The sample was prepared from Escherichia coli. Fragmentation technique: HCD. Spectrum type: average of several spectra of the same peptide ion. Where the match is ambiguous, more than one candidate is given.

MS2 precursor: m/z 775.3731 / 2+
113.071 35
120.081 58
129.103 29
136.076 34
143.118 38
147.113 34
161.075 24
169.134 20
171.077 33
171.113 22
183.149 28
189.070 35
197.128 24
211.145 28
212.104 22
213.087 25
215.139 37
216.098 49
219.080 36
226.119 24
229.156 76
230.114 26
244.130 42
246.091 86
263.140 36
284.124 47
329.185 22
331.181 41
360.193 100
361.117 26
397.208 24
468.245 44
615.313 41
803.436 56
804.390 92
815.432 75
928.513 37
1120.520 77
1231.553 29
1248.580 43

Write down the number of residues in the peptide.
14 residues long.

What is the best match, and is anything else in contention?
GMGLQC[Dioxidation]LSLFSSFK (99%)

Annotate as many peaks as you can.
147.11 is y1 +K, 468.25 is y4 +SSF, 615.31 is y5 +F, 815.43 is y7 +SL, 928.51 is y8 +L, 189.07 is b2 +GM, 246.09 is b3 +G, 129.10 is y1-18, 161.08 is a2, 120.08 is immonium F

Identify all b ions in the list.
b2 and b3.

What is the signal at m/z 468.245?
m/z 468.245 is assigned as y4, that is, the last 4 residues (SSFK), charge 1+.

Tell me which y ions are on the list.
y1, y4, y5, y7 and y8.